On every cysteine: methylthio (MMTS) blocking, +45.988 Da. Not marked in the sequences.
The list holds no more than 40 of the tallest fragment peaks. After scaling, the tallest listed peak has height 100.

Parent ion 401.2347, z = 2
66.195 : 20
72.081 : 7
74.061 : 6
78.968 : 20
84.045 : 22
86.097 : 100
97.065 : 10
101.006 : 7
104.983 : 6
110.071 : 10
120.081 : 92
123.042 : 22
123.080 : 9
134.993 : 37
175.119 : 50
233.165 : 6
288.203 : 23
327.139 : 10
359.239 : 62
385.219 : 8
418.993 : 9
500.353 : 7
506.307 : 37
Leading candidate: (pyro)-QALFALR 98%
Monoisotopic mass: 800.4545 Da
Precursor error: +0.5 ppm
Explained intensity: 66%
Taxon: Saccharomyces cerevisiae
Measured neutral mass: 800.455 Da
Order not shown by the fragments: Q1-L3
Fragment annotation:
84.045 a1
86.097 imm(L/I)
120.081 imm(F)
175.119 y1
288.203 y2
359.239 y3
506.307 y4

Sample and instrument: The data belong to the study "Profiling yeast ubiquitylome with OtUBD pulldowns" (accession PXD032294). Biological source: Saccharomyces cerevisiae. Experimental condition: material: whole cell lysate, affinity pulldown eluate; medium: YPD; time: mid-exponential phase. Digest: trypsin. The data come from Q Exactive.